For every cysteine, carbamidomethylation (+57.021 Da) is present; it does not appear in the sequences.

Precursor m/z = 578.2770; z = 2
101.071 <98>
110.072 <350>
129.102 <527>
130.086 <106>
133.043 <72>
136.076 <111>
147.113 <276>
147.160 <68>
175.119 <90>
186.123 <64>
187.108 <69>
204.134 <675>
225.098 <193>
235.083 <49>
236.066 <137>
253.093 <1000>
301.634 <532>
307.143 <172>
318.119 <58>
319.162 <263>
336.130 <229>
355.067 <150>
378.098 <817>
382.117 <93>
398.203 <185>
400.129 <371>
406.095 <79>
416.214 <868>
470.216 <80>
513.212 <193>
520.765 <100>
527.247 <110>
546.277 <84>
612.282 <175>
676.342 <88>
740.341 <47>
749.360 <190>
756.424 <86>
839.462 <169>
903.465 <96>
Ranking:
* DHM(ox)IVQPN(deam)GK, 0.99
Modified residues: oxidation on M3 and deamidation on N8 | Calculated monoisotopic mass: 1154.5390 Da | Precursor mass error: +0.4 ppm | Backbone bonds with an ion: 9 of 9 | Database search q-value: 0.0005 | Residues whose order the peaks leave open: none
Fragment ions:
101.071 Q immonium
110.072 H immonium
129.102 y1-H2O
130.086 y1-NH3
147.113 y1
186.123 y2-H2O
187.108 y2-NH3
204.134 y2
225.098 a2
235.083 b2-H2O
253.093 b2
319.162 y3
336.130 b3-CH4SO
382.117 b3-H2O
398.203 y4-H2O
400.129 b3
416.214 y4
513.212 b4
520.765 y9²⁺
527.247 y5-NH3
546.277 precursor-CH4SO²⁺
612.282 b5
676.342 b6-CH4SO
740.341 b6
756.424 y7
839.462 y8-CH4SO
903.465 y8

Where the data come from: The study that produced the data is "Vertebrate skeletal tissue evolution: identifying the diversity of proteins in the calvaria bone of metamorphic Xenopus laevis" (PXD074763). The sample was obtained from Xenopus laevis. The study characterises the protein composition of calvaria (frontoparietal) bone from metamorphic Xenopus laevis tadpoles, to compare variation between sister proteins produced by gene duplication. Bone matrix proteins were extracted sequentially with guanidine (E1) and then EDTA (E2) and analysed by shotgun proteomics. The sample: material: calvaria bone (frontoparietal); time: stage NF60 (metamorphic tadpole). Cleavage enzyme: trypsin. The data come from Q Exactive HF-X. Where isotope peaks gave a fragment's charge, it was converted to its singly charged m/z.